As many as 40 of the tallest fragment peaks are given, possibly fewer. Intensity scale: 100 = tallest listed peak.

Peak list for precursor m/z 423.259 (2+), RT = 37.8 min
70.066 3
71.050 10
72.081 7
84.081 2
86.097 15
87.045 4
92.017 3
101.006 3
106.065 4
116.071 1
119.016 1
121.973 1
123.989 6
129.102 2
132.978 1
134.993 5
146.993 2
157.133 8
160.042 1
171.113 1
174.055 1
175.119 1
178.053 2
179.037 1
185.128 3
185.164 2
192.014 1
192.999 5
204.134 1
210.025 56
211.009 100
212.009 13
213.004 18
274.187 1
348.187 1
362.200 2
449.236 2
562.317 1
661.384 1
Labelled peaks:
72.08	imm(V)
84.08	imm(K-NH3)
86.10	imm(L/I)
129.10	y1-H2O
157.13	a2
185.13	b2
204.13	y2
348.19	y4
449.24	y5
562.32	y6
661.38	y7
Best candidate: AIVLTGSGK
How sure: fairly high
Modified residues: none
Calculated mass: 844.5018 Da
Intensity explained: 15%
Organism: Mycolicibacterium smegmatis
Precursor neutral mass: 844.503 Da

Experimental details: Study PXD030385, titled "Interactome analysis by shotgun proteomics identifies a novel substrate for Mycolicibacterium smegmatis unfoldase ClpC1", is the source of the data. Sample: Mycolicibacterium smegmatis MC2 155. Interactome of the ClpC1 unfoldase in Mycolicibacterium smegmatis was profiled by co-immunoprecipitation of FLAG-tagged ClpC1 constructs and LC-MS/MS. Constructs were wild type, a Walker B trap mutant, the N-terminal domain only and the core without the N-terminal domain, with an empty-vector control, in biological triplicates. Recorded for this sample: strain: MC2155; treatment: anti-FLAG co-immunoprecipitation. The proteins were cleaved with trypsin. Tandem mass spectra were obtained on Q Exactive.